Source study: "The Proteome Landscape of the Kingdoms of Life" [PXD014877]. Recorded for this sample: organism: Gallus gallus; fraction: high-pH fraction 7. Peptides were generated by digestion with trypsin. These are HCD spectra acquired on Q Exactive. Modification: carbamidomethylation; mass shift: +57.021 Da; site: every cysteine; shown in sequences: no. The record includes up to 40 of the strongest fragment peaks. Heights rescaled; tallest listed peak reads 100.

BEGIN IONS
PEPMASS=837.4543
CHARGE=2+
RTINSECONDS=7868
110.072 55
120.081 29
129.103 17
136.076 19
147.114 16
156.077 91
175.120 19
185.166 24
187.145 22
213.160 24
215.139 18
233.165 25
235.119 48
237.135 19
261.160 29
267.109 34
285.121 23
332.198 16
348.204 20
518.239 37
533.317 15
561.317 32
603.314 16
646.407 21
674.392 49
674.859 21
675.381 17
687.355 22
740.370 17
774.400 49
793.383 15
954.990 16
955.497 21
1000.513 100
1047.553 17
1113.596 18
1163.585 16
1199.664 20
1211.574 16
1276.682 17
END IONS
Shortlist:
  VLNPHLPYGATLIEH	fairly high, 90%
Mods: none
Monoisotopic mass: 1672.8937 Da
Cleavages seen: 5 of 14
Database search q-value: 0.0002
Source protein: Ribosome quality control complex subunit NEMF (NEMF, A0A8V0Z307)
Protein positions: 186-200
Observed mass: 1672.894 Da
Termini: one end was not made by the enzyme
Stretches of unproven order: V1-L2, N3-H5, P7-I13
Ion assignments: 110.072 = H immonium | 136.076 = Y immonium | 156.077 = y1+ | 185.166 = a2+ | 187.145 = internal TL-CO | 213.160 = b2+ | 215.139 = internal TL | 235.119 = internal PH | 267.109 = y2-H2O+ | 285.121 = y2+ | 348.204 = internal PHL | 533.317 = a5+ | 561.317 = b5+ | 603.314 = internal PYGATL | 1000.513 = y9+ | 1113.596 = y10+